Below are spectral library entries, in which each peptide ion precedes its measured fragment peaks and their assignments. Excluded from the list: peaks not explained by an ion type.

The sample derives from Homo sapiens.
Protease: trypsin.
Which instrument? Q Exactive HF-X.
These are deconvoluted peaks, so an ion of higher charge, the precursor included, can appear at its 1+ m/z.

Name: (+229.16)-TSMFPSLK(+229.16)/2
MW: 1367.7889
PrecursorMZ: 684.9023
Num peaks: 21
104.053 3 immonium M
120.081 13 immonium F
230.171 100 cleaved tag
303.224 7 a1+
331.219 9 b1+
376.277 27 y1+
390.256 4 a2+
418.251 14 b2+
489.361 6 y2+
521.297 9 a3+
531.281 3 b3-H2O+
549.292 20 b3+
576.395 3 y3+
655.436 8 y4-H2O+
668.366 10 a4+
673.447 29 y4+
696.361 15 b4+
820.516 7 y5+
880.447 4 b6+
1038.589 3 y7+
1368.804 38 p+
Estimated probability: 99%

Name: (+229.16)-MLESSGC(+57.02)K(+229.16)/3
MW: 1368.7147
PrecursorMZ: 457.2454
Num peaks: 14
102.055 18 immonium E
133.043 24 immonium C(cam)
230.171 100 cleaved tag
333.217 12 a1+
361.211 55 b1+
376.277 98 y1+
474.296 59 b2+
519.282 5 y2-NH3+
536.308 41 y2+
575.344 10 a3+
593.329 31 y3+
603.339 38 b3+
672.360 17 b4-H2O+
690.371 5 b4+
Estimated probability: 99%

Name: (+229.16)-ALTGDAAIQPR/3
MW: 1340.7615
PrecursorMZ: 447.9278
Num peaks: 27
101.071 10 immonium Q
112.087 6 immonium R-NH3
158.093 12 y1-NH3+
159.077 5 int. TG
173.056 6 int. GD
175.119 57 y1+
230.171 90 cleaved tag
242.150 6 int. IQ
255.146 35 y2-NH3+
272.172 47 y2+
273.213 11 a1+
301.208 46 b1+
382.220 6 y3-H2O+
383.205 11 y3-NH3+
386.297 15 a2+
400.231 35 y3+
414.292 98 b2+
497.329 8 b3-H2O+
513.315 58 y4+
515.340 21 b3+
554.351 6 b4-H2O+
572.362 15 b4+
584.354 34 y5+
655.390 13 y6+
687.389 100 b5+
758.427 21 b6+
829.464 8 b7+
Estimated probability: 99%

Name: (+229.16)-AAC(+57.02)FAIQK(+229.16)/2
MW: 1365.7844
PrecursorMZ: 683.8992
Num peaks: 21
101.071 5 immonium Q
120.081 17 immonium F
230.171 100 cleaved tag
273.213 15 a1+
301.208 20 b1+
344.250 4 a2+
372.245 9 b2+
376.276 22 y1+
379.144 3 int. AC(+57.02)F
487.308 3 y2-NH3+
504.282 4 a3+
504.335 11 y2+
532.276 9 b3+
617.419 6 y3+
651.350 5 a4+
679.345 9 b4+
688.457 6 y4+
750.382 17 b5+
863.467 9 b6+
991.524 4 b7+
1366.796 26 p+
Estimated probability: 99%